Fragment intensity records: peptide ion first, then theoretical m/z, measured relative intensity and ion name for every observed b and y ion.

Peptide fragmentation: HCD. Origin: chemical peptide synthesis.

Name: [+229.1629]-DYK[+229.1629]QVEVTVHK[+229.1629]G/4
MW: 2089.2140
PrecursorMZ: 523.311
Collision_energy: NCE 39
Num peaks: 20
285.682 48 y3++
335.216 5 y4++
345.197 9 b1+
385.740 2 y5++
433.297 58 y2+
435.274 2 y6++
497.292 46 b4++
508.260 2 b2+
546.826 38 b5++
553.315 2 b10+++
570.356 50 y3+
611.348 100 b6++
660.882 38 b7++
669.424 10 y4+
711.406 32 b8++
760.940 5 b9++
770.472 6 y5+
869.541 2 y6+
998.583 1 y7+
1221.688 1 b6+

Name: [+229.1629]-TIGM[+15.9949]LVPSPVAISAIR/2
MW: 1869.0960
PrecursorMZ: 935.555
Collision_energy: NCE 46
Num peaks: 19
175.119 65 y1+
288.203 8 y2+
331.218 100 b1+
359.240 12 y3+
444.302 34 b2+
446.272 11 y4+
501.323 71 b3+
559.356 7 y5+
630.393 9 y6+
648.359 24 b4+
685.397 2 y13++
729.462 3 y7+
761.443 15 b5+
826.515 22 y8+
860.511 8 b6+
913.547 4 y9+
1010.599 44 y10+
1109.668 10 y11+
1222.752 10 y12+

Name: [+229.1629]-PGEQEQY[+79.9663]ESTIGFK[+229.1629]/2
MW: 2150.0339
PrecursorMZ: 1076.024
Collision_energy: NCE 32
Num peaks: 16
376.276 70 y1+
384.244 13 b2+
513.287 39 b3+
523.344 20 y2+
580.366 100 y3+
641.346 27 b4+
693.450 25 y4+
770.388 31 b5+
794.497 13 y5+
881.529 24 y6+
898.447 20 b6+
1010.572 14 y7+
1141.476 9 b7+
1253.602 9 y8+
1270.519 14 b8+
1571.683 9 b11+

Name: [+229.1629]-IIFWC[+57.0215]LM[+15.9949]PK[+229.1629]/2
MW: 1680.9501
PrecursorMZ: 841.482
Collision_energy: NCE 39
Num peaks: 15
343.254 70 b1+
376.276 15 y1+
447.243 1 y5++
456.338 56 b2+
473.328 100 y2+
603.407 37 b3+
620.364 3 y3+
733.448 2 y4+
789.486 15 b4+
893.479 3 y5+
949.517 21 b5+
1062.601 13 b6+
1079.558 2 y6+
1209.636 2 b7+
1226.626 2 y7+

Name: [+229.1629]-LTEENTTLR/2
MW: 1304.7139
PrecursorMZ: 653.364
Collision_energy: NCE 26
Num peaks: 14
175.119 100 y1+
288.203 13 y2+
343.254 72 b1+
444.302 15 b2+
573.345 48 b3+
604.341 59 y5+
702.387 61 b4+
733.384 37 y6+
816.430 19 b5+
862.427 30 y7+
917.478 28 b6+
963.474 100 y8+
1018.525 33 b7+
1131.609 59 b8+

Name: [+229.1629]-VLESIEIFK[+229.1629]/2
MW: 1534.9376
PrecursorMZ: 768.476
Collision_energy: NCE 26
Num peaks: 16
329.239 100 b1+
376.276 60 y1+
442.323 49 b2+
523.344 61 y2+
571.365 76 b3+
636.428 52 y3+
658.397 33 b4+
765.471 64 y4+
771.481 41 b5+
878.555 27 y5+
900.524 56 b6+
965.587 67 y6+
1013.608 42 b7+
1094.630 41 y7+
1160.676 20 b8+
1207.714 71 y8+

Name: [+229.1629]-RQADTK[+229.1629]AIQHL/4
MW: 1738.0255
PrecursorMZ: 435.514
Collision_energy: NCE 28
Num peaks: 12
132.102 4 y1+
193.639 1 b1++
269.161 12 y2+
350.701 8 b4++
386.905 2 b6+++
410.584 12 b7+++
448.278 26 b8+++
490.965 100 b9+++
520.327 3 y7++
536.651 12 b10+++
671.914 2 b8++
735.943 3 b9++

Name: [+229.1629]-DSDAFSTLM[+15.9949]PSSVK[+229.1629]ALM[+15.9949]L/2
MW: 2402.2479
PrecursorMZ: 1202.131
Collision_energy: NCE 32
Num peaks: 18
279.137 3 y2+
345.197 32 b1+
432.229 10 b2+
547.256 100 b3+
618.293 35 b4+
765.362 48 b5+
820.516 19 y5+
852.394 29 b6+
919.585 3 y6+
953.441 32 b7+
971.006 26 b14++
1006.524 26 b15++
1063.066 35 b16++
1066.525 45 b8+
1136.584 10 b17++
1190.702 55 y9+
1213.561 32 b9+
1337.737 13 y10+